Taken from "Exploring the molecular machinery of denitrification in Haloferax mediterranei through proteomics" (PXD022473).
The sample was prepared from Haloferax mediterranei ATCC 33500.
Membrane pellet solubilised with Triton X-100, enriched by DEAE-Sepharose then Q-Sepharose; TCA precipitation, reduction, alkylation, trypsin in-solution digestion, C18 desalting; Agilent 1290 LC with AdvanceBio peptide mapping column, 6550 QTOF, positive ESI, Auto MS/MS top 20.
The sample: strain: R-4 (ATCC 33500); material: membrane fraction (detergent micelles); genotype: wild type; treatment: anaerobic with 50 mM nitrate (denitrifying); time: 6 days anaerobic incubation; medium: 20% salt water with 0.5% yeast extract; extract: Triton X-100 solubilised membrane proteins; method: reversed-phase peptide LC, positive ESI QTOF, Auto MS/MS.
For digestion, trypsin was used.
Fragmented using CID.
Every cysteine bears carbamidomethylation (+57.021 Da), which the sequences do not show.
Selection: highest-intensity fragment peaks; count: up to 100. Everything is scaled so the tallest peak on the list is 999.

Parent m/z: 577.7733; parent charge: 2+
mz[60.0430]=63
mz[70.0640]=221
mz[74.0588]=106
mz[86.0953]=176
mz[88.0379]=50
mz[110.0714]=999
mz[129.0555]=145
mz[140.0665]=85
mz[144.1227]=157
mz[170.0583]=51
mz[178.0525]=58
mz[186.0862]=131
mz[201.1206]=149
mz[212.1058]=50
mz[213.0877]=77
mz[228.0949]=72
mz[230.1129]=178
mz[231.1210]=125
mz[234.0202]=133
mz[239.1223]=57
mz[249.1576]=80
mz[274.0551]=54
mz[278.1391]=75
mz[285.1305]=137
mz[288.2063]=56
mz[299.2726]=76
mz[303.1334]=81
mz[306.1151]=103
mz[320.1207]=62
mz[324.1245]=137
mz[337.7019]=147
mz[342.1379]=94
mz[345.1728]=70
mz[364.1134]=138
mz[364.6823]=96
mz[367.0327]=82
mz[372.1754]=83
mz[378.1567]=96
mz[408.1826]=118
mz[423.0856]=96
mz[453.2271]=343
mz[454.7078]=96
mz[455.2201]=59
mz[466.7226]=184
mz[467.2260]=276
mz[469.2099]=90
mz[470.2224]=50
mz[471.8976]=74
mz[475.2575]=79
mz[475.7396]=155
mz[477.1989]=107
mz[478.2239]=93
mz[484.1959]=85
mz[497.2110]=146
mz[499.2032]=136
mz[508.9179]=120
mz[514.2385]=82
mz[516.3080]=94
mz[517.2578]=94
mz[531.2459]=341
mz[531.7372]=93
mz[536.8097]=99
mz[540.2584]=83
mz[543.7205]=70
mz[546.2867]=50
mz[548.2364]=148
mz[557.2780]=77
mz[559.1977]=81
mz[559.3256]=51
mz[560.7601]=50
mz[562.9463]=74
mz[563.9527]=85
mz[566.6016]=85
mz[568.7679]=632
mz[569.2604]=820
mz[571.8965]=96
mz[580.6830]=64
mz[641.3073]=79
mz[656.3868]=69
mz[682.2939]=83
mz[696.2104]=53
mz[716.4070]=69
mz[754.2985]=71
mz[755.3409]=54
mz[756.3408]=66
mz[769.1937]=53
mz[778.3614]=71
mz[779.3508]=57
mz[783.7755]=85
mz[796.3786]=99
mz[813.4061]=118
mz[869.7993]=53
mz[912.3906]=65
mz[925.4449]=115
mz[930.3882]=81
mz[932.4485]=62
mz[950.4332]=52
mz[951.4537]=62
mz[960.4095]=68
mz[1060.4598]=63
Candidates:
1. QTFHWLHEG (prob. 0.99)
Calculated monoisotopic mass: 1153.5305 Da | Precursor error: +1.3 ppm | Explained intensity: 44%
Ion assignments: 342.14 = y3; 455.22 = y4; 641.31 = y5; 778.36 = y6; 925.44 = y7; 230.11 = b2; 514.24 = b4; 813.41 = b6; 475.74 = b7^2; 540.26 = b8^2; 324.12 = y3-H2O; 212.11 = b2-H2O; 213.09 = b2-NH3; 497.21 = b4-NH3; 796.38 = b6-NH3; 932.45 = b7-H2O; 466.72 = b7-H2O^2; 467.23 = b7-NH3^2; 531.25 = b8-H2O^2; 531.74 = b8-NH3^2; 568.77 = parent-H2O^2; 569.26 = parent-NH3^2; 74.06 = immonium T; 86.10 = immonium L/I; 110.07 = immonium H